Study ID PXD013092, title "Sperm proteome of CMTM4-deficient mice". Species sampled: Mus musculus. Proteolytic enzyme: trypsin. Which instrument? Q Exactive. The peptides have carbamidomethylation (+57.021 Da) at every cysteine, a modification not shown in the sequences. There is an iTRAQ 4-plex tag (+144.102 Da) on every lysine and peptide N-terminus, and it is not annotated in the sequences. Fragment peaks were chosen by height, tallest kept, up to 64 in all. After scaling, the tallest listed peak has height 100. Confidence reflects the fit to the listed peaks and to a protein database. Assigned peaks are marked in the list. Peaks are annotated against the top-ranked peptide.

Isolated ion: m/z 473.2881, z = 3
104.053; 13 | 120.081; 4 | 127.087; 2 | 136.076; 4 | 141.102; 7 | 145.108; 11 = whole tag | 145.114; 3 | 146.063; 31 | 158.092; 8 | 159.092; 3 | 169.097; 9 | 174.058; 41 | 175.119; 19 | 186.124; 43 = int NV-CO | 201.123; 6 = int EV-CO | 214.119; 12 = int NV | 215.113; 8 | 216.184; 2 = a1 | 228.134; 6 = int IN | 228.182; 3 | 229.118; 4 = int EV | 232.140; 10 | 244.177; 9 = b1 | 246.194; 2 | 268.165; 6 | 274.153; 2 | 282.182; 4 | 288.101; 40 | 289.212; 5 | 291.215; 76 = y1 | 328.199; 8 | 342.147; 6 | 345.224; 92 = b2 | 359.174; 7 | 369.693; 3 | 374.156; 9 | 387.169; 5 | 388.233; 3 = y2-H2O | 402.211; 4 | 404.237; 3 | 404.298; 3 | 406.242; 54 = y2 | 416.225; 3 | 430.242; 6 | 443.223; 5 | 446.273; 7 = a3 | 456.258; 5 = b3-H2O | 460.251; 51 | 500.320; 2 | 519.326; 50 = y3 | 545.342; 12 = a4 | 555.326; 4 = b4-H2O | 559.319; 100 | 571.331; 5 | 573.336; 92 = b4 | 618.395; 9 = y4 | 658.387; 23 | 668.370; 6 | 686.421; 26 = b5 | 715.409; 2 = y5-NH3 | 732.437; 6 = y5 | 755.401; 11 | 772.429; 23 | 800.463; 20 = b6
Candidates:
#1 VTEVINVLDK (confidence 99%)
Molecular formula: C58[13C]6H112N14[15N]2O19 | Theoretical neutral mass: 1416.8432 Da | Precursor error: -0.5 ppm | Backbone bonds with an ion: 8 of 9 | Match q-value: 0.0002 | From protein: Ly6/PLAUR domain-containing protein 4 (Lypd4, Q8BVP6) | Residues: 210-219 | Organism: Mus musculus | Neutral mass: 1416.842 Da | Order not shown by the fragments: E3-V4